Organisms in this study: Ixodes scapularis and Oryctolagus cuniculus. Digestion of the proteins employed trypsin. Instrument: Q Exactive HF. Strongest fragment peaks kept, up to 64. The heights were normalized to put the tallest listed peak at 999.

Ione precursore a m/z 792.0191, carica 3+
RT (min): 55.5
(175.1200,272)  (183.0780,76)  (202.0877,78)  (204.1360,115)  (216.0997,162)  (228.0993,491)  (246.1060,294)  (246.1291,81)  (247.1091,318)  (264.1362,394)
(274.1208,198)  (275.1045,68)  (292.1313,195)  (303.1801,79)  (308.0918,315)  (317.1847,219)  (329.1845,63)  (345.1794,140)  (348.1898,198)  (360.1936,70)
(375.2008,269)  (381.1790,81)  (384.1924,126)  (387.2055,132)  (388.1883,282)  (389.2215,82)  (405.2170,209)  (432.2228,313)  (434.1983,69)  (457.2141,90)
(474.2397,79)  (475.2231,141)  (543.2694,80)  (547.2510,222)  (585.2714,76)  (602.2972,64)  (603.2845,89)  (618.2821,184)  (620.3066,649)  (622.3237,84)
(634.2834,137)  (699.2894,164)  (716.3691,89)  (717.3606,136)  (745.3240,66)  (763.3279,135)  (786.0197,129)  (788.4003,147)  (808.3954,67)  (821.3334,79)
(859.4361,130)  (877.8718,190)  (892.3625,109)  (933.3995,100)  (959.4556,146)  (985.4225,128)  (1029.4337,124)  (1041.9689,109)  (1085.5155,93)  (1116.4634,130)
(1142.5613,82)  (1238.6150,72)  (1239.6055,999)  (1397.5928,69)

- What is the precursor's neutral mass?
  2373.035 Da, found by subtracting 1.00728 from the m/z and multiplying the difference by 3.

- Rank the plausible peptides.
  1. QYLSQLEDGSHSHEESGDGNGK (99%)

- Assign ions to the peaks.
  - 204.1360: y2
- 375.2008: y4
- 547.2510: y6
- 634.2834: y7
- 763.3279: y8
- 892.3625: y9
- 1029.4337: y10
- 1116.4634: y11
- 1397.5928: y14
- 699.2894: y14^2+
- 821.3334: y16^2+
- 877.8718: y17^2+
- 985.4225: y19^2+
- 1041.9689: y20^2+
- 292.1313: b2
- 405.2170: b3
- 620.3066: b5
- 745.3240: y8-H2O
- 933.3995: y18-NH3^2+
- 274.1208: b2-H2O
- 275.1045: b2-NH3
- 387.2055: b3-H2O
- 388.1883: b3-NH3
- 474.2397: b4-H2O
- 475.2231: b4-NH3
- 602.2972: b5-H2O
- 603.2845: b5-NH3
- 716.3691: b6-NH3
- 959.4556: b8-H2O
- 264.1362: a2
- 786.0197: precursor-H2O^3+
- 216.0997: int. SQ
- 329.1845: int. LSQ

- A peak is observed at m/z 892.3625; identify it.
  It is y9 at m/z 892.3625: the last 9 residues (EESGDGNGK), charge 1+.